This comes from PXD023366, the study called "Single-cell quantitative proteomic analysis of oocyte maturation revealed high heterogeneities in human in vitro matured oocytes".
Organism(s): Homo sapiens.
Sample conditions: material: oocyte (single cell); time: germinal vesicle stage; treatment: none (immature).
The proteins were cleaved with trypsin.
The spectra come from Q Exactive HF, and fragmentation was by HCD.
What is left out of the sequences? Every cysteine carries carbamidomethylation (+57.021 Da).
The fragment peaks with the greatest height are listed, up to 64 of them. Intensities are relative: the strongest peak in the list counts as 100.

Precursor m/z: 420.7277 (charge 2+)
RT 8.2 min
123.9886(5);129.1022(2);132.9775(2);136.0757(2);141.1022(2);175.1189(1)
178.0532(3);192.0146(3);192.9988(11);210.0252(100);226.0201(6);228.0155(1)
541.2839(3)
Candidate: LWTGAHR
Confidence: 0.90
PTMs: none
Formula: C38H57N13O9
Calculated mass: 839.4402 Da
Precursor error: +0.7 ppm
Intensity explained: 3%
Bonds covered: 2 of 6
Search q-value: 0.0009
Protein match: Lipase maturation factor 2 (LMF2, Q9BU23)
Position in protein: 432-438
Organism: Homo sapiens
Observed mass: 839.441 Da
Peaks accounted for:
541.2839,y_5
175.1189,y_1